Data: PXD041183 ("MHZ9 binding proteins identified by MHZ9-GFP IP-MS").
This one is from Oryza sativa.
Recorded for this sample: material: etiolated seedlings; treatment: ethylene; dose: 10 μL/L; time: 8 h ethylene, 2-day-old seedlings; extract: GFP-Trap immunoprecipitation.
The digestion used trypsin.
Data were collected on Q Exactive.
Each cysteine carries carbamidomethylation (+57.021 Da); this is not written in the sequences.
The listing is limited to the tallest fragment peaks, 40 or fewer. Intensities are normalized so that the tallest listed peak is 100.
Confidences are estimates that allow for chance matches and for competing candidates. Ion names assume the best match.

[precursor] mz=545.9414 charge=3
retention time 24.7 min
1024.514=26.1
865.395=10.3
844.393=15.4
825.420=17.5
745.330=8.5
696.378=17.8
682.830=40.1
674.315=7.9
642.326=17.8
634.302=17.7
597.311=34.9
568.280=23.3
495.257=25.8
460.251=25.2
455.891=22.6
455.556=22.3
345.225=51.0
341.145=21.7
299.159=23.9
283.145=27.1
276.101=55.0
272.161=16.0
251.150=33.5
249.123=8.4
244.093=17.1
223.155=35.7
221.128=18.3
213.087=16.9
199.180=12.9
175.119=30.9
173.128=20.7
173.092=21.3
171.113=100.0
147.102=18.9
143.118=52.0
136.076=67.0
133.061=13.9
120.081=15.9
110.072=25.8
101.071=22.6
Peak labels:
- y1 +R, 175.119
- y3 +GL, 345.225
- y4 +D, 460.251
- y5 +H, 597.311
- y5²⁺, 299.159
- y6 +V, 696.378
- y7 +E, 825.420
- y9 +AQ, 1024.514
- y11²⁺ +DQ, 634.302
- y12²⁺ +P, 682.830
- y12³⁺, 455.556
- b2 +VA, 171.113
- b3 +T, 272.161
- y10-NH3²⁺, 568.280
- y12-NH3²⁺, 674.315
- a2, 143.118
- internal-AT, 173.092
- internal-PD, 213.087
- internal-DQ, 244.093
- internal-PDQ, 341.145
- imm(Q), 101.071
- imm(H), 110.072
- y12³⁺ iso1, 455.891
Suggested sequence: VATPDQAQEVHDGLR
Posterior probability: 0.99
Alternative assignments: none in contention
PTMs: none
Theoretical neutral mass: 1634.8012 Da
Error: +0.7 ppm
Share of listed intensity explained: 62%
Bond coverage: 10 of 14
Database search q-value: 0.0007
Residues the ladder does not order: V1-A2, D5-Q6, A7-Q8, G13-L14